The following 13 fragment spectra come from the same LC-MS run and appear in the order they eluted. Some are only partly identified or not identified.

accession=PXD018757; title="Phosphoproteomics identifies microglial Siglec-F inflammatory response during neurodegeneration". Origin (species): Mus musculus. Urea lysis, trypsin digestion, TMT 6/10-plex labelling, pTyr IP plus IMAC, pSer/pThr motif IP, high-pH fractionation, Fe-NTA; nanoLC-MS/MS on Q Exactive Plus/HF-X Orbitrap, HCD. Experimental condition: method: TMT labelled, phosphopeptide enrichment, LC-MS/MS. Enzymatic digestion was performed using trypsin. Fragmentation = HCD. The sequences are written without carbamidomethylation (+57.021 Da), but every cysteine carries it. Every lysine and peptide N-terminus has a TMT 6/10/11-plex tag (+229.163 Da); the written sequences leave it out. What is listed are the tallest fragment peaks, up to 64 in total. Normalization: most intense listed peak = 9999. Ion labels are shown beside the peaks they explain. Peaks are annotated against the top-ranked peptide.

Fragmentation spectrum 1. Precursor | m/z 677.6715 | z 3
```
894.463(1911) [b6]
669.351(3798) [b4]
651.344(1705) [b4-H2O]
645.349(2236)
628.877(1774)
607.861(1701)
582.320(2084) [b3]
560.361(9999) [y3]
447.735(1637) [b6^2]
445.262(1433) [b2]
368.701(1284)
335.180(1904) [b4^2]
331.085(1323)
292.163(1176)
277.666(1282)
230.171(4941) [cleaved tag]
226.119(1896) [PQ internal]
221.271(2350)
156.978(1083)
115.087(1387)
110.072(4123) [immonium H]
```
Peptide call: QSHSPQPSS(ph)PEPSK (prob. 0.70); or QSHSPQPS(ph)SPEPSK (prob. 0.20)
These differ only in where the modification sits.
Taxon: Mus musculus

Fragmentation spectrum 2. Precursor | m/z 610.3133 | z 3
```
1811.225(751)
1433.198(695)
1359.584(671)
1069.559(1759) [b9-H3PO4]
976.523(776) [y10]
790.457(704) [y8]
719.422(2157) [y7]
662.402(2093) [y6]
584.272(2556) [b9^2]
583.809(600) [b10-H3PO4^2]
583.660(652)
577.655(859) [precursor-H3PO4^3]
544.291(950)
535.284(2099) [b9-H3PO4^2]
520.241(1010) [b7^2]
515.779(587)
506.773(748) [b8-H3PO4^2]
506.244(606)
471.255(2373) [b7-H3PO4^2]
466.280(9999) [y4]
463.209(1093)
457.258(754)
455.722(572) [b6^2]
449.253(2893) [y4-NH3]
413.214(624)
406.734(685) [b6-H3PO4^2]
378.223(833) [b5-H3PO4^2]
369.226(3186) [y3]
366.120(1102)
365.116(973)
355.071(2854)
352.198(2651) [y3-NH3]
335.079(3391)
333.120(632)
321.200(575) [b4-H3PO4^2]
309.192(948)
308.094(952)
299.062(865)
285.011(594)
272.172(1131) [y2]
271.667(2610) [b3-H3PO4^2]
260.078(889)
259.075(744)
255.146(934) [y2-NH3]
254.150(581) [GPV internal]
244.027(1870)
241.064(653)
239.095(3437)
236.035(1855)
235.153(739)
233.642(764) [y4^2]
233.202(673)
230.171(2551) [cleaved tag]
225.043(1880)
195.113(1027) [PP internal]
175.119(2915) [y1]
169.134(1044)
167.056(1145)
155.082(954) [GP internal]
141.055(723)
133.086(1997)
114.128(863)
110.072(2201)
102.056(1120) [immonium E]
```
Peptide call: RSS(ph)VNGEAGPVPPPR (prob. 0.65); or RS(ph)SVNGEAGPVPPPR (prob. 0.30)
These differ only in where the modification sits.
Taxon: Mus musculus

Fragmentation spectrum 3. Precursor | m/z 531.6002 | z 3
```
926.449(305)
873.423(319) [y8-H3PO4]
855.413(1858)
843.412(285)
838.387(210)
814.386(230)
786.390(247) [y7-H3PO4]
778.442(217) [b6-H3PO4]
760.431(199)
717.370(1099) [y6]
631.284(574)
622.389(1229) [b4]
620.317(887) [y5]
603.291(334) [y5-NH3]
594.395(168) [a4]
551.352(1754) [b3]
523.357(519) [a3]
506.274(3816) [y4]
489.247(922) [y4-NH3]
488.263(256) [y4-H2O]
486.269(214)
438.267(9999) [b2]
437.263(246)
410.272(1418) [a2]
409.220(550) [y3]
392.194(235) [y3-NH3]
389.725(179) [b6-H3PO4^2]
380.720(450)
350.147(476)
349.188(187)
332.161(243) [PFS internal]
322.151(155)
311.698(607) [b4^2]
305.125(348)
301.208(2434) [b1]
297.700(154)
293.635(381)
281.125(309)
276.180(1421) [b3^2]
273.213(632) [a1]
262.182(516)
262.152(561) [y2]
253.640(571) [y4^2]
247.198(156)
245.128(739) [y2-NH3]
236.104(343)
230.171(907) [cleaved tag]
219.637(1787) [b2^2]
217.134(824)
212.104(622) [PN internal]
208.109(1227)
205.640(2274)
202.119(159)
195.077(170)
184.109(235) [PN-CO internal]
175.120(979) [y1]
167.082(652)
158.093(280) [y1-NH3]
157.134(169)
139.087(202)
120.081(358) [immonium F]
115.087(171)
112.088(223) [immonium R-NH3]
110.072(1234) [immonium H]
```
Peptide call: AHLASS(ph)PNPFSR (prob. 0.90); or AHLAS(ph)SPNPFSR (prob. 0.10)
These differ only in where the modification sits.
Elemental formula: C64[13C]4H107N19[15N]O22P | Bonds covered: 10 of 11 | Taxon: Mus musculus | Order not shown by the fragments: S5-S6

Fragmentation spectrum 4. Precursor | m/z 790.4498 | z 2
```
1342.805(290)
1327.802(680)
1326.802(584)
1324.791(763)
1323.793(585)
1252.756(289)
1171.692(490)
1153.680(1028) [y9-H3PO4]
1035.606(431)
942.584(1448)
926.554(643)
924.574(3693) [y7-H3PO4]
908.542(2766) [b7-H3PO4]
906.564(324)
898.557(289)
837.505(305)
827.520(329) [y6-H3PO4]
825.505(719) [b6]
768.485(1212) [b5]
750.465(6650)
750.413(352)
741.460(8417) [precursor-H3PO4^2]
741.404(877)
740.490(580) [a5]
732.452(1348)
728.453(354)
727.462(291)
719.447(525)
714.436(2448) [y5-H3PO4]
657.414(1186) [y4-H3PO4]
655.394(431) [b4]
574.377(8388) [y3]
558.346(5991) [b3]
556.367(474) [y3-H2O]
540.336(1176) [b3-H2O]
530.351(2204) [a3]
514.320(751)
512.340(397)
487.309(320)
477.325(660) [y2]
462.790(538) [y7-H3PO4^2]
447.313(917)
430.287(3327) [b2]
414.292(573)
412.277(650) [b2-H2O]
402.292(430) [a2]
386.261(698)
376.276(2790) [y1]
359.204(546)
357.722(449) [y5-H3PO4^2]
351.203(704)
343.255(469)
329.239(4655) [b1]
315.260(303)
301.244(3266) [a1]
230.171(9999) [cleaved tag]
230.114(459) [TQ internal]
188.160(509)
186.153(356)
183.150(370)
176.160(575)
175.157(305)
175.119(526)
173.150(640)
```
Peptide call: VTQPLGT(ph)PTK (prob. 0.99)
Elemental formula: C62[13C]8H121N14[15N]2O22P | Bonds covered: 9 of 9 | Order not shown by the fragments: none

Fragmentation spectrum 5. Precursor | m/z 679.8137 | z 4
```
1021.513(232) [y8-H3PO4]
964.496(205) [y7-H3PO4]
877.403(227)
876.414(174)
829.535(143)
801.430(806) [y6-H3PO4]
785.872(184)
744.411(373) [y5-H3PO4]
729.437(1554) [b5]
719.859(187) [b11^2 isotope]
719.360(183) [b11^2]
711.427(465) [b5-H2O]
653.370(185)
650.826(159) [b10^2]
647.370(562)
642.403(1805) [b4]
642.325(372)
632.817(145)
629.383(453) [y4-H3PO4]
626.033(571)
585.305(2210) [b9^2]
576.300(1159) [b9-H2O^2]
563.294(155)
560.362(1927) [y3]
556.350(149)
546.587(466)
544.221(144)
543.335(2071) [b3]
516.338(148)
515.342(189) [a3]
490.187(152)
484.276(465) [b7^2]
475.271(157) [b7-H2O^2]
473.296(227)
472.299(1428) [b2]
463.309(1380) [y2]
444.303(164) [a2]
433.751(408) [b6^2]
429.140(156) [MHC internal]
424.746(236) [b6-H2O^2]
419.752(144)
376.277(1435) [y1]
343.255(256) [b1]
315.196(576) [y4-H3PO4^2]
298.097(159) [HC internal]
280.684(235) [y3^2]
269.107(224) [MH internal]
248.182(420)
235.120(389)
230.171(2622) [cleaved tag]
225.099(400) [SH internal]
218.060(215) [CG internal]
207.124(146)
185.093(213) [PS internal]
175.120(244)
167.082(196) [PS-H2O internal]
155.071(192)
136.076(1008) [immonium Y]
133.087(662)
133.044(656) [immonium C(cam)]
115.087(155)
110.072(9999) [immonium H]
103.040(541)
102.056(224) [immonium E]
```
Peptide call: LEAVSHTSDMHCGYGDS(ph)PSK (prob. 0.99)
Elemental formula: C105[13C]8H177N28[15N]2O41PS2 | Bonds covered: 13 of 19 | Taxon: Mus musculus | Order not shown by the fragments: S8-D9, C12-S17

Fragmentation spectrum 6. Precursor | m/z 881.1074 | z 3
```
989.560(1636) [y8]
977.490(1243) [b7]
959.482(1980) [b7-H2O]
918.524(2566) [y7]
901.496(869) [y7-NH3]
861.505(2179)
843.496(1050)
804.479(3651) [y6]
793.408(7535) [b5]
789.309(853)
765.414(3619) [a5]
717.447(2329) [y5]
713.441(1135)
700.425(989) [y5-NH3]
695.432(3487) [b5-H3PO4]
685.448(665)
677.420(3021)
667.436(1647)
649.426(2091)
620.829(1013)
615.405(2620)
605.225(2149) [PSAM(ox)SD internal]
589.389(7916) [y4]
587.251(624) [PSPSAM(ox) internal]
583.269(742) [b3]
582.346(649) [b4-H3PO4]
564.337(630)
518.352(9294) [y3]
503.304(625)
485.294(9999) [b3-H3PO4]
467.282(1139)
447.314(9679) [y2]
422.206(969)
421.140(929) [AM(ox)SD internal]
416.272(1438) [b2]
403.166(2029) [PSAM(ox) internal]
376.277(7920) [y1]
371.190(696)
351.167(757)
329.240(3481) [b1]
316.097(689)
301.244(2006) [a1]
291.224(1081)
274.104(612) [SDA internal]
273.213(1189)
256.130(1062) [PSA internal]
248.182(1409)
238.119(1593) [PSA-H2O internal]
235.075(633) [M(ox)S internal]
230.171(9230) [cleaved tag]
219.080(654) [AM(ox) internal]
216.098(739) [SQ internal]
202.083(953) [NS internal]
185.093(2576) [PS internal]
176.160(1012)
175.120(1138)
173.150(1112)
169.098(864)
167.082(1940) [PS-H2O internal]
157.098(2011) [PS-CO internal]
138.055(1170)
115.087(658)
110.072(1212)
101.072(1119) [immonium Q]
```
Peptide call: VSS(ph)PLPSPSAM(ox)SDAANSQAAAK (prob. 0.98)
Elemental formula: C102[13C]8H184N27[15N]2O41PS | Bonds covered: 13 of 21 | Taxon: Mus musculus | Order not shown by the fragments: P4-L5, P6-S7, P8-A14

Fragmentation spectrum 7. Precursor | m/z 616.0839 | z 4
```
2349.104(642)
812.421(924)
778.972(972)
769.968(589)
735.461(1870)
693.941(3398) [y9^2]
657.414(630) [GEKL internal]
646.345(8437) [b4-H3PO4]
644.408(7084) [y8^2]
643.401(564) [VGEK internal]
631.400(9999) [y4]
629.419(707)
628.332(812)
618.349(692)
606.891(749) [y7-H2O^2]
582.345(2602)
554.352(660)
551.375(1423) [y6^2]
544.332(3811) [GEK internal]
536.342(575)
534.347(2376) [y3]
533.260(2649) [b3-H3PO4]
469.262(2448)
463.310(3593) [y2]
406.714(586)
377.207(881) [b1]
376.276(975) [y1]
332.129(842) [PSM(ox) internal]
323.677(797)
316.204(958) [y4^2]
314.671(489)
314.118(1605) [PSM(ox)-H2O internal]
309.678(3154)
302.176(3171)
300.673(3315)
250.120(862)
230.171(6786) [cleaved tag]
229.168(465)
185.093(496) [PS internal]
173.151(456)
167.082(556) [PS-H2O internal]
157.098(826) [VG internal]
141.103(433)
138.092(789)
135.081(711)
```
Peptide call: M(ox)SS(ph)IPSM(ox)VGEKLPASK (prob. 0.55); or M(ox)S(ph)SIPSM(ox)VGEKLPASK (prob. 0.40)
These differ only in where the modification sits.
Taxon: Mus musculus

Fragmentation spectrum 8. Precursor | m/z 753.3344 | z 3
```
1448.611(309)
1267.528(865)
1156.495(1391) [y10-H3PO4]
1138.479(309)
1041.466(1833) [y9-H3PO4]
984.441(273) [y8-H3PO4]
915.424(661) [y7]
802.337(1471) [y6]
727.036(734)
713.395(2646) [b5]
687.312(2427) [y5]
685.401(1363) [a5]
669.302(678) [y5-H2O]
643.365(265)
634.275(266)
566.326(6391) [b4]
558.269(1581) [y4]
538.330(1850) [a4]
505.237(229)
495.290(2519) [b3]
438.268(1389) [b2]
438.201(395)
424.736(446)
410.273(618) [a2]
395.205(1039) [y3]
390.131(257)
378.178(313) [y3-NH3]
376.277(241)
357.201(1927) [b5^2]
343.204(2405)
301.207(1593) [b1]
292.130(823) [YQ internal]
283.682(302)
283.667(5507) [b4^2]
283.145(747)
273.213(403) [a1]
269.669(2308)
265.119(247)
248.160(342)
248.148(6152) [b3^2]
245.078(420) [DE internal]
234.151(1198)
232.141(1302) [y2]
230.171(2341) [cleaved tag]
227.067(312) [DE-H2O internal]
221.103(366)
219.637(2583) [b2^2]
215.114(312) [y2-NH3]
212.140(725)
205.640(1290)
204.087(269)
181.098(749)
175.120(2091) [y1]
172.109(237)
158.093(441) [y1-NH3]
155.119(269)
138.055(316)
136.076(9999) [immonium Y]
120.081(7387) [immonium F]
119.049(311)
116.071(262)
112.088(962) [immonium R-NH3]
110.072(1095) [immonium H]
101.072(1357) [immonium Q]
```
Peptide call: AHGAFYQDGS(ph)LDEYYGR (prob. 0.99)
Elemental formula: C95[13C]4H138N24[15N]O34P | Bonds covered: 12 of 16 | Taxon: Mus musculus | Order not shown by the fragments: Y6-S10

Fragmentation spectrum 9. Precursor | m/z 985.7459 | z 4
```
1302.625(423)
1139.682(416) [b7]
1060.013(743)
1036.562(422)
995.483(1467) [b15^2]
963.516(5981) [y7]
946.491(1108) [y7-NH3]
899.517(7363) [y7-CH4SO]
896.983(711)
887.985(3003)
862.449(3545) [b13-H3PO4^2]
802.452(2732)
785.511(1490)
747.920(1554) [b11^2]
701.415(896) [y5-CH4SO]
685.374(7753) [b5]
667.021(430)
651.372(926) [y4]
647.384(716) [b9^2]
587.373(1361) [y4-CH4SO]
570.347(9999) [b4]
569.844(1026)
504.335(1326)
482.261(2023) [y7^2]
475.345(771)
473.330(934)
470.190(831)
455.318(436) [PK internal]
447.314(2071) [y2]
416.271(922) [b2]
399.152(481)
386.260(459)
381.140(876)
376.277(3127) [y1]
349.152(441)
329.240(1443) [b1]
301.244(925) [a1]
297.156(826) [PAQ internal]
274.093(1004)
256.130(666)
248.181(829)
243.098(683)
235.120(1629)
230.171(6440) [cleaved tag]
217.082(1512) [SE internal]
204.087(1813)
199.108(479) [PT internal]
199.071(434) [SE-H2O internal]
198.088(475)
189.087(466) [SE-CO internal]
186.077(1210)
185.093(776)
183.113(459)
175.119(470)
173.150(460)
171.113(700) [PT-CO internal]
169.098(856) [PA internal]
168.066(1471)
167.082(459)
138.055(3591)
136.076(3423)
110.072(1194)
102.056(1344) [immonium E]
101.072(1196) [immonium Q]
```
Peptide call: VSGPDPKPGSNCS(ph)PAQSALSEVSSVPTNGM(ox)AK (prob. 0.85); or another sequence or form (prob. 0.15)
Elemental formula: C154[13C]12H275N41[15N]3O59PS2 | Bonds covered: 12 of 31 | Taxon: Mus musculus | Order not shown by the fragments: G3-P4, P6-K7, P8-G9, S10-N11, C12-A15, Q16-V25, P26-N28, G29-M30

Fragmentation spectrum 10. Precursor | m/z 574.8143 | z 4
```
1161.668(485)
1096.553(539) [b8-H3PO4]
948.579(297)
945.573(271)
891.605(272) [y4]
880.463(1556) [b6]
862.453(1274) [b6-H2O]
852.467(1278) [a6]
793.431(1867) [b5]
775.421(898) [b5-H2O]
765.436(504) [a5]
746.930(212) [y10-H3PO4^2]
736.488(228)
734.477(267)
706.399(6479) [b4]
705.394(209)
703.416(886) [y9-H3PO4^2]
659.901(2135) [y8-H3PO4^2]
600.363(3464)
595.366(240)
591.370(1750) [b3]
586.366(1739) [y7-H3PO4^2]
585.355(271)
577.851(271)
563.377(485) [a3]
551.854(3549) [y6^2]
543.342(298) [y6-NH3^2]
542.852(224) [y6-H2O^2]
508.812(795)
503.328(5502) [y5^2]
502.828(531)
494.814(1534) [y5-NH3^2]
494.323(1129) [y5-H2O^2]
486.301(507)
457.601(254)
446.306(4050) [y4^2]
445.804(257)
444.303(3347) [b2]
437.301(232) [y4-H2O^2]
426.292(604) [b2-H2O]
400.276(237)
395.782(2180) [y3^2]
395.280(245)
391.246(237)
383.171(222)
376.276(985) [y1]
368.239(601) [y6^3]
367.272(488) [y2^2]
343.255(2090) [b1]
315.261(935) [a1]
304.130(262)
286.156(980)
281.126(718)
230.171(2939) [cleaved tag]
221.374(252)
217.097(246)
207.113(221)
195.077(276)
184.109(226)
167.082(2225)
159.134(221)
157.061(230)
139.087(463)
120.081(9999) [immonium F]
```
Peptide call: LTFDSSFS(ph)PNTGKK (prob. 0.99)
Elemental formula: C92[13C]12H166N20[15N]3O32P | Bonds covered: 12 of 13 | Taxon: Mus musculus | Order not shown by the fragments: F7-S8

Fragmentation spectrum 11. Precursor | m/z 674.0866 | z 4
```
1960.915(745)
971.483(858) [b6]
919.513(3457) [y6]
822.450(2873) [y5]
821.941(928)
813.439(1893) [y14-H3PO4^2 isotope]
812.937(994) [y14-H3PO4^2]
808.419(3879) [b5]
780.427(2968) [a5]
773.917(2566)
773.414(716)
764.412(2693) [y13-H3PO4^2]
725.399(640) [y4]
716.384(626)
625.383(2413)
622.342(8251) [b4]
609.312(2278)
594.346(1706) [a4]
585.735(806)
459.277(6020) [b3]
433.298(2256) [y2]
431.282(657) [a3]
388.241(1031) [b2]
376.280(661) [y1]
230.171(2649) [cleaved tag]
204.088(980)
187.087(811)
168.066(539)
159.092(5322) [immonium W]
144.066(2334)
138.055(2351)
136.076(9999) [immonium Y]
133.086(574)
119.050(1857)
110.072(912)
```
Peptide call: GTAYWYPPGSAARS(ph)PPYEGK (prob. 0.85); or GTAYWYPPGS(ph)AARSPPYEGK (prob. 0.15)
These differ only in where the modification sits.
Elemental formula: C116[13C]8H180N27[15N]2O36P | Bonds covered: 10 of 19 | Taxon: Mus musculus | Order not shown by the fragments: G1-T2, P7-S14, Y17-E18

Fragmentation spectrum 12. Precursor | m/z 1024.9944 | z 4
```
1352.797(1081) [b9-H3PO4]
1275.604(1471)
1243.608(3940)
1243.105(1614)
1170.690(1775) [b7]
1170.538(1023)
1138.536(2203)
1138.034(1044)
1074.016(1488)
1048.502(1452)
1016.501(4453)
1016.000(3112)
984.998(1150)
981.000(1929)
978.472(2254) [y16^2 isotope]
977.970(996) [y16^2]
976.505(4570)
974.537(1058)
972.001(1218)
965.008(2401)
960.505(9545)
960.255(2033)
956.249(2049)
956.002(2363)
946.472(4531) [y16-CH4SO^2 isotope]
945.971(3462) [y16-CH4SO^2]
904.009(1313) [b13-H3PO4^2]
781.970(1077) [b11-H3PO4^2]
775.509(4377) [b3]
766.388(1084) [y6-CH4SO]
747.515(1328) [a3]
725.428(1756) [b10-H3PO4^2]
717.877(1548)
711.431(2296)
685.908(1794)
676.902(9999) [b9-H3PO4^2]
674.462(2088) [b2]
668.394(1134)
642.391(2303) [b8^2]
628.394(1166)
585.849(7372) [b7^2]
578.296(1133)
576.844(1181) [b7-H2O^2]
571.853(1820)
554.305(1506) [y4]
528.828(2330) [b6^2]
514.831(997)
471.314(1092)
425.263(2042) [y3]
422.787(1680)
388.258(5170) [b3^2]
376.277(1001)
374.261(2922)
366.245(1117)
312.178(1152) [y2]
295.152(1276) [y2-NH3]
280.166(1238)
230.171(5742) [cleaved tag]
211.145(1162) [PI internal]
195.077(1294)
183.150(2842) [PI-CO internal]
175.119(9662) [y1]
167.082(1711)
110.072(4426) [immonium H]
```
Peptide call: SKTPPSNLS(ph)PIEDAS(ph)PTEELRQAAEM(ox)EELHR (prob. 0.85); or another sequence or form (prob. 0.15)
Elemental formula: C161[13C]8H278N44[15N]2O65P2S | Bonds covered: 10 of 30 | Taxon: Mus musculus | Order not shown by the fragments: S1-K2, P4-S6, S9-S15, P16-E27

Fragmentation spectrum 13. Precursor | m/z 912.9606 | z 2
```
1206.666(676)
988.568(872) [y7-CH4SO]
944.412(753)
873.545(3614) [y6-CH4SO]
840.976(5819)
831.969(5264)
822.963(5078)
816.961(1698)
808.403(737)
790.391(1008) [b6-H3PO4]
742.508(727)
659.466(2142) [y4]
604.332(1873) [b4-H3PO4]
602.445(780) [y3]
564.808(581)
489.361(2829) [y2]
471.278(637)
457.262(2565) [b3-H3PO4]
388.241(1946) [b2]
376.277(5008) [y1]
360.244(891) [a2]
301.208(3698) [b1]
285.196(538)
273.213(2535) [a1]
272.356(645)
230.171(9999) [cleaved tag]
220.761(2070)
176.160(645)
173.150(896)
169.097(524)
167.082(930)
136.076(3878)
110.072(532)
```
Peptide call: ASS(ph)FADM(ox)MGILK (prob. 0.65); or ASS(ph)FADMM(ox)GILK (prob. 0.35)
These differ only in where the modification sits.
Taxon: Mus musculus